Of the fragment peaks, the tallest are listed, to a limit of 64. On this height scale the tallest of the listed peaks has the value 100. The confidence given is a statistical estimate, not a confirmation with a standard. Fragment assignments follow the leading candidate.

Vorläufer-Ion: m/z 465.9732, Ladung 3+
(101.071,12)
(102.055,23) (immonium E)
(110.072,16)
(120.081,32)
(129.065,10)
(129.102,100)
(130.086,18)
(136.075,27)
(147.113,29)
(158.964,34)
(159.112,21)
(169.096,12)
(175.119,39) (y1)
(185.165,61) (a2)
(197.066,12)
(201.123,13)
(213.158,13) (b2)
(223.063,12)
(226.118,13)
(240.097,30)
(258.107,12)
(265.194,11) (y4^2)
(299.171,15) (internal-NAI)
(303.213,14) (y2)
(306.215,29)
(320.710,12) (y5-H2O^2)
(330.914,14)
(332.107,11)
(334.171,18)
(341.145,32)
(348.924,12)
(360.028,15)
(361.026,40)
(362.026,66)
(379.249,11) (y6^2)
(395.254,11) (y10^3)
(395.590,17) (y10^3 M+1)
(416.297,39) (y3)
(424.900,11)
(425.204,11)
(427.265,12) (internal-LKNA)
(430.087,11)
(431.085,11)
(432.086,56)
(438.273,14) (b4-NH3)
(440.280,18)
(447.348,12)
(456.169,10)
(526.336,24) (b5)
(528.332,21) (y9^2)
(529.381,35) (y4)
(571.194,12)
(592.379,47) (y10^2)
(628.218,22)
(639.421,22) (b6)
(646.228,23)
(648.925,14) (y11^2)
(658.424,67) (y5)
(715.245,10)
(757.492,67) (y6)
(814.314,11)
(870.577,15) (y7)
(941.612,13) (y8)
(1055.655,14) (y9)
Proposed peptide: VLKNAIVEILKR - high, 99%
Modified residues: none
Elemental formula: C64H118N18O16
Theoretical neutral mass: 1394.8973 Da
Precursor mass error: +0.3 ppm
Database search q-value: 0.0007
Precursor neutral mass: 1394.898 Da

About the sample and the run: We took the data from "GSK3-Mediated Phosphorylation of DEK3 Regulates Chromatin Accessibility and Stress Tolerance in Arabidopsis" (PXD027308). The sample derives from Arabidopsis thaliana. Enzyme used for proteolysis: trypsin. MS/MS on Q Exactive, fragmentation by HCD.